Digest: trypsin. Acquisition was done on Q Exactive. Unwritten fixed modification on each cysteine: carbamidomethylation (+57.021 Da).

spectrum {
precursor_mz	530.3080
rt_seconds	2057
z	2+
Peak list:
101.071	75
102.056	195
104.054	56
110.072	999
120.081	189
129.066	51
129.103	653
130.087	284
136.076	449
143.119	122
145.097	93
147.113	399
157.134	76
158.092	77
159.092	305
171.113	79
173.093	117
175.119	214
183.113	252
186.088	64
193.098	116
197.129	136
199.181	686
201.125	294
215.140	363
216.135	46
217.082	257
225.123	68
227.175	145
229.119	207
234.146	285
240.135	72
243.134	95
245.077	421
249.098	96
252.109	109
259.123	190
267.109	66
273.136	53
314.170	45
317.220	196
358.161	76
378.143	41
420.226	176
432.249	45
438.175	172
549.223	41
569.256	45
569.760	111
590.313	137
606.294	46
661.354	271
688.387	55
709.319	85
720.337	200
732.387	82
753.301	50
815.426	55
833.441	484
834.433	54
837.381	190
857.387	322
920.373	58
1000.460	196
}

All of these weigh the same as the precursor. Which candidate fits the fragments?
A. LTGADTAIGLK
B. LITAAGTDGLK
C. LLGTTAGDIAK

Candidate B, LITAAGTDGLK.

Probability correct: 99%
Ions assigned: 129.103 (y1-H2O); 130.087 (y1-NH3); 147.113 (y1); 199.181 (a2); 227.175 (b2); 317.220 (y3); 432.249 (y4); 590.313 (y6); 661.354 (y7); 732.387 (y8); 815.426 (y9-H2O); 833.441 (y9)
Probably mixed in: LDEIEEHNADWSK, 3+, precursor 529.24. Ions: 229.119 (b2); 234.146 (y2); 358.161 (b3); 420.226 (y3); 606.294 (y5); 720.337 (y6); 857.387 (y7)